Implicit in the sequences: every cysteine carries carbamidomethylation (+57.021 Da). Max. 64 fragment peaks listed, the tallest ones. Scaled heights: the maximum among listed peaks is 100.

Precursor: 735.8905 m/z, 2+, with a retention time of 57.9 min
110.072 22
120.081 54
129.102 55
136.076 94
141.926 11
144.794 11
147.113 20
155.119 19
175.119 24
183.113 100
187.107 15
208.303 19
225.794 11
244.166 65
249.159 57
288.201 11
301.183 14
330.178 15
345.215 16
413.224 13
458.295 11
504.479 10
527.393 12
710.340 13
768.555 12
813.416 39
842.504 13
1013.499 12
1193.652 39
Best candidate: (+26)-VGFTNISHMLTPK (probable, 85%)
Modified residues: an acetaldehyde adduct on the N-terminus
Calculated monoisotopic mass: 1469.7701 Da
Matched intensity: 55%
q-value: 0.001
Protein: Dimethylglycine dehydrogenase, mitochondrial (DMGDH, Q9UI17)
Observed mass: 1469.766 Da
Stretches of unproven order: V1-G2, T4-I6, S7-M9
Fragment assignments: 110.072 Imm-H, 120.081 Imm-F, 129.102 y1-18, 147.113 y1, 155.119 a2, 183.113 b2, 244.166 y2, 330.178 b3, 345.215 y3, 413.224 b4-18, 458.295 y4, 813.416 y7, 1013.499 b9

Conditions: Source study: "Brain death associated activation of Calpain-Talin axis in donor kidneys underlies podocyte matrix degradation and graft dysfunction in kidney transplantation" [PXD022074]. Derived from Homo sapiens. The sample: run type: fraction series; material: kidney cortex biopsy, pooled; fraction: gel slice 08. Proteolytic enzyme: trypsin. Instrument for these spectra: Q Exactive HF.